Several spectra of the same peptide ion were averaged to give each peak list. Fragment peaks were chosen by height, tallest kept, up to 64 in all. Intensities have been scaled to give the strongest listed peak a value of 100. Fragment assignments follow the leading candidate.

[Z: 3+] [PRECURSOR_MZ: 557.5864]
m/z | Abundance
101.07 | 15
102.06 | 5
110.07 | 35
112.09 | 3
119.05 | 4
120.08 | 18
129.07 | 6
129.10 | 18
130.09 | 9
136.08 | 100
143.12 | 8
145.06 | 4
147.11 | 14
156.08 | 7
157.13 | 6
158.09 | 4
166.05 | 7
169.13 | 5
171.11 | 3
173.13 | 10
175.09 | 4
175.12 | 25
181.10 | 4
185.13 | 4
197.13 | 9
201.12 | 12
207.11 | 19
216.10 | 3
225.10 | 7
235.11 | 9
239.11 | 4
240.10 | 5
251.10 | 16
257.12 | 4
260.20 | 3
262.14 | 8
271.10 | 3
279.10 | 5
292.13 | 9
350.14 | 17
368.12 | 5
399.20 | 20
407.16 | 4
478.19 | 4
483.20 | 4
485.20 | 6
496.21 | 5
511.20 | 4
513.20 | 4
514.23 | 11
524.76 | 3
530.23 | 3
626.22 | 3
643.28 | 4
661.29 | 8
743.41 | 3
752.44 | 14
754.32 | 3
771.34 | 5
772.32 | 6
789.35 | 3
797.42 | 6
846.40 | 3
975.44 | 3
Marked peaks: {"y1+": 147.11, "y2+": 262.14, "y3+": 399.20, "y4+": 514.23, "y5+": 661.29, "y6+": 789.35, "b2+": 235.11, "b3+": 350.14, "b4+": 513.20, "y1-H2O+": 129.10, "y1-NH3+": 130.09, "y4-H2O+": 496.21, "y5-H2O+": 643.28, "y6-H2O+": 771.34, "y6-NH3+": 772.32, "a2+": 207.11, "a4+": 485.20, "int. DY-CO": 251.10, "int. QQ": 257.12, "int. DY": 279.10, "int. YQ": 292.13, "int. N(+0.98)HD": 368.12, "int. DYQ": 407.16, "int. ADYQ": 478.19, "Imm-Q": 101.07, "Imm-H": 110.07, "Imm-F": 120.08, "Imm-Y": 136.08}
Proposed sequence: YADYQQIQFN(+0.98)HDK (prob. 0.99)
Molecular formula: C75H103N19O25
Bonds covered: 9 of 12
Protein: Glucans biosynthesis protein G (mdoG, P33136)
Residues the ladder does not order: Y1-A2, Q5-I7

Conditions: Sample species: Escherichia coli. The fragments were produced by HCD.